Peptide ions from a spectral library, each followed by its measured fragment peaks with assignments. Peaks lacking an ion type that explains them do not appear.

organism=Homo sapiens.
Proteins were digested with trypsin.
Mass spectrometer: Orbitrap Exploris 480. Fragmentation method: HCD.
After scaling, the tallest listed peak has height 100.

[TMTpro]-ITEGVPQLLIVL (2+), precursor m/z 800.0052
mz = 198.123; y = 6; annotation = PQ-CO internal | mz = 199.180; y = 3; annotation = LL-CO internal | mz = 213.159; y = 2; annotation = y2-H2O+ | mz = 226.118; y = 56; annotation = PQ internal | mz = 227.175; y = 4; annotation = LL internal | mz = 231.170; y = 3; annotation = y2+ | mz = 339.202; y = 24; annotation = PQL internal | mz = 390.302; y = 1; annotation = a1+ |
mz = 418.297; y = 6; annotation = b1+ | mz = 452.286; y = 6; annotation = PQLL internal | mz = 519.344; y = 2; annotation = b2+ | mz = 648.387; y = 4; annotation = b3+ | mz = 705.409; y = 21; annotation = b4+ | mz = 776.482; y = 10; annotation = a5+ | mz = 786.466; y = 3; annotation = b5-H2O+ | mz = 804.476; y = 100; annotation = b5+ |
mz = 1029.587; y = 10; annotation = b7+ | mz = 1030.590; y = 13; annotation = b7+ M+1 | mz = 1142.673; y = 3; annotation = b8+ | mz = 1143.674; y = 4; annotation = b8+ M+1
Match probability: 99%

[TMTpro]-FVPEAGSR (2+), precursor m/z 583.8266
mz = 112.087; y = 11; annotation = immonium R-NH3 | mz = 120.081; y = 12; annotation = immonium F | mz = 158.092; y = 27; annotation = y1-NH3+ | mz = 175.119; y = 69; annotation = y1+ | mz = 245.124; y = 12; annotation = y2-NH3+ | mz = 298.139; y = 17; annotation = PEA internal | mz = 302.145; y = 10; annotation = y3-NH3+ | mz = 305.214; y = 35; annotation = tag ion |
mz = 319.172; y = 7; annotation = y3+ | mz = 355.160; y = 7; annotation = PEAG internal | mz = 373.182; y = 14; annotation = y4-NH3+ | mz = 390.209; y = 100; annotation = y4+ | mz = 424.287; y = 20; annotation = a1+ | mz = 452.282; y = 66; annotation = b1+ | mz = 523.355; y = 12; annotation = a2+ | mz = 551.350; y = 88; annotation = b2+ |
mz = 599.277; y = 48; annotation = y6-NH3+ | mz = 616.303; y = 64; annotation = y6+ | mz = 698.347; y = 11; annotation = y7-NH3+ | mz = 715.371; y = 27; annotation = y7+ | mz = 777.445; y = 42; annotation = b4+ | mz = 848.484; y = 10; annotation = b5+ | mz = 905.504; y = 9; annotation = b6+
Match probability: 99%

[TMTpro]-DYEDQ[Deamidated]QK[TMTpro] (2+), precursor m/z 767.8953
mz = 305.214; y = 44; annotation = tag ion | mz = 420.241; y = 73; annotation = b1+ | mz = 451.319; y = 49; annotation = y1+ | mz = 562.352; y = 14; annotation = y2-NH3+ | mz = 579.380; y = 22; annotation = y2+ | mz = 583.303; y = 18; annotation = b2+ | mz = 690.410; y = 19; annotation = y3-H2O+ | mz = 708.421; y = 44; annotation = y3+ |
mz = 712.348; y = 37; annotation = b3+ | mz = 759.385; y = 21; annotation = p-NH3++ | mz = 823.445; y = 31; annotation = y4+ | mz = 827.373; y = 100; annotation = b4+ | mz = 952.483; y = 15; annotation = y5+ | mz = 956.415; y = 63; annotation = b5+ | mz = 1056.479; y = 14; annotation = a6+ | mz = 1084.470; y = 56; annotation = b6+ |
mz = 1115.552; y = 40; annotation = y6+
Match probability: 99%

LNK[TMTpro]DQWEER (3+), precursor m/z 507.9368
mz = 158.092; y = 17; annotation = y1-NH3+ | mz = 159.092; y = 27; annotation = immonium W | mz = 175.119; y = 82; annotation = y1+ | mz = 200.139; y = 8; annotation = a2+ | mz = 211.107; y = 17; annotation = b2-NH3+ | mz = 228.134; y = 27; annotation = b2+ | mz = 304.161; y = 51; annotation = y2+ | mz = 305.214; y = 100; annotation = tag ion |
mz = 415.193; y = 10; annotation = y3-H2O+ | mz = 433.203; y = 38; annotation = y3+ | mz = 602.257; y = 8; annotation = y4-NH3+ | mz = 619.282; y = 72; annotation = y4+ | mz = 647.838; y = 29; annotation = y7++ | mz = 662.378; y = 26; annotation = NK[TMTpro]D internal | mz = 704.860; y = 23; annotation = y8++ | mz = 729.332; y = 9; annotation = y5-H2O+ |
mz = 730.314; y = 45; annotation = y5-NH3+ | mz = 747.340; y = 40; annotation = y5+ | mz = 775.463; y = 10; annotation = b4+ | mz = 862.369; y = 35; annotation = y6+
Match probability: 99%